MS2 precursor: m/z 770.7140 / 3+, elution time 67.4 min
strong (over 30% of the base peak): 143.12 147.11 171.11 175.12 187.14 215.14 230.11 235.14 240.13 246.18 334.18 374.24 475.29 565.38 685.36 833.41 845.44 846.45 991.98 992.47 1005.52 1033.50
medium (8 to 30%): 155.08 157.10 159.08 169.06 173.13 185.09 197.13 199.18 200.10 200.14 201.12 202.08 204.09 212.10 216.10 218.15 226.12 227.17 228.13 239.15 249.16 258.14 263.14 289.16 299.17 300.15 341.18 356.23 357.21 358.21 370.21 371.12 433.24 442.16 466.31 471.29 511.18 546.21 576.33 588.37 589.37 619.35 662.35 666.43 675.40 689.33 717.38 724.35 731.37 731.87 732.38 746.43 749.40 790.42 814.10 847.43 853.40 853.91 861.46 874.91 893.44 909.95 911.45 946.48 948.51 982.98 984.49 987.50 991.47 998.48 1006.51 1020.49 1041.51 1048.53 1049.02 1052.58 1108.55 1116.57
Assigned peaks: 143.12 [a(2)] | 171.11 [b(2)] | 246.18 [y(2)] | 299.17 [internal VQA] | 334.18 [b(3)] | 356.23 [y(3)-H2O] | 357.21 [y(3)-NH3] | 358.21 [internal TQK] | 370.21 [internal VQAA] | 374.24 [y(3)] | 433.24 [b(4)] | 471.29 [internal LTQK] | 475.29 [y(4)] | 588.37 [y(5)] | 675.40 [y(6)] | 685.36 [b(7)-H2O] | 746.43 [y(7)] | 861.46 [y(8)] | 948.51 [y(9)] | 987.50 [y(10)-H2O] | 1005.52 [y(10)] | 1116.57 [y(11)-NH3]
Sequences that fit:
1) GIYVQAANSDSAQGSDASLTQKV (99%)
Modifications: none
Calculated mass: 2309.1135 Da
Precursor error: +2.9 ppm
Bond coverage: 12 of 22
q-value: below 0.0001
Organism: Equus caballus
Residues the ladder does not order: G1-I2, Q5-Q13, K22-V23

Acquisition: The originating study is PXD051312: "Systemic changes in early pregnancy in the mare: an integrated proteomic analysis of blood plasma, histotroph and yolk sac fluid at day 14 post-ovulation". The sample was prepared from Equus caballus. Proteolysis: trypsin. Frag. method: HCD.